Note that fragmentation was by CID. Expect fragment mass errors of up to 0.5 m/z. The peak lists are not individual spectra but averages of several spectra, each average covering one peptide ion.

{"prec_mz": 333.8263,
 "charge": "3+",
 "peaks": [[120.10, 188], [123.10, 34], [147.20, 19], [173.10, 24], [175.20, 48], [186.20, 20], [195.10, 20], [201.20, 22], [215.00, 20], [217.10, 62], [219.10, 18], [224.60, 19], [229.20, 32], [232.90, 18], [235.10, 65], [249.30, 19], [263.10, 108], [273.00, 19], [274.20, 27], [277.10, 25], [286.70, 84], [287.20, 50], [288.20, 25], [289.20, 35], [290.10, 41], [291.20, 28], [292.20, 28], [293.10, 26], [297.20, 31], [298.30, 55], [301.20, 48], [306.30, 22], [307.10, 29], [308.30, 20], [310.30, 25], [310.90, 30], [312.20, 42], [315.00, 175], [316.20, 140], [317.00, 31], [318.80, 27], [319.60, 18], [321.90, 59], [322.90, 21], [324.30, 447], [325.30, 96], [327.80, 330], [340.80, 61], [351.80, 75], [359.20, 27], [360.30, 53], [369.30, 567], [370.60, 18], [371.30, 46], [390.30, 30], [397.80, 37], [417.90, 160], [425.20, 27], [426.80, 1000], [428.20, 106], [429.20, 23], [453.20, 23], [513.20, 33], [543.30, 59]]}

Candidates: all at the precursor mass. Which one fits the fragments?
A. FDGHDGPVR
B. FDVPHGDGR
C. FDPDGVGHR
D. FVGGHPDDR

(A)
b and y ion matches: 14 for A, 6 for B, 7 for C and 5 for D.

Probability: 99%
Ions assigned: 175.20 y1 +R | 274.20 y2 +V | 371.30 y3 +P | 428.20 y4 +G | 543.30 y5 +D | 369.30 y7^2 +GH | 426.80 y8^2 +D | 263.10 b2 +FD | 286.70 b5^2 +GHD | 315.00 b6^2 +G | 417.90 y8-H2O^2 | 327.80 precursor-H2O^3 | 120.10 F immonium | 429.20 y4+i